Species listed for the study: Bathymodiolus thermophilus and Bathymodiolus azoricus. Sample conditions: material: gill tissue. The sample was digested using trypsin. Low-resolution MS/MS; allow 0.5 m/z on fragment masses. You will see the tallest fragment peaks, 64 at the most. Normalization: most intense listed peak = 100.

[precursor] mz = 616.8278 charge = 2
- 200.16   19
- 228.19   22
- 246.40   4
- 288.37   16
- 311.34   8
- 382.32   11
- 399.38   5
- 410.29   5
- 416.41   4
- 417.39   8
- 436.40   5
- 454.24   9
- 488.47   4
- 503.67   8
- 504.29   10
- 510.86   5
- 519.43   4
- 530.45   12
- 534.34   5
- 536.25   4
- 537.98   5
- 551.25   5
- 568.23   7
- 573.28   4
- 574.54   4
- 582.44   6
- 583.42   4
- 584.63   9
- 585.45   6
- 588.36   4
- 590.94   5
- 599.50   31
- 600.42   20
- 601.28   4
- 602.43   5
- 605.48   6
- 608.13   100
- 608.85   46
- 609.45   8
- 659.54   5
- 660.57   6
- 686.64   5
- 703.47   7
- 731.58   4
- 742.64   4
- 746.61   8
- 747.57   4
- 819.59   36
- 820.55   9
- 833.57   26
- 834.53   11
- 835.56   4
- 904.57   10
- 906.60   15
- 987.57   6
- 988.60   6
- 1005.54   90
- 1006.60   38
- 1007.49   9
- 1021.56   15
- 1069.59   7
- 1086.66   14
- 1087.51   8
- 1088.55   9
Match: NITASSEGNLVK [near certain]
Modifications: none
Chemical formula: C51H89N15O20
Calculated mass: 1231.6408 Da
Share of listed intensity explained: 52%
Bonds covered: 8 of 11
Observed mass: 1231.641 Da
Fragment matches:
246.40	y2
530.45	y5
659.54	y6
746.61	y7
833.57	y8
417.39	y8 2+
904.57	y9
1005.54	y10
503.67	y10 2+
228.19	b2
703.47	b7
1086.66	b11
311.34	b3-H2O
382.32	b4-H2O
1069.59	b11-NH3
200.16	a2
608.13	precursor-H2O 2+
747.57	y7 isotope
834.53	y8 isotope
1006.60	y10 isotope
1087.51	b11 isotope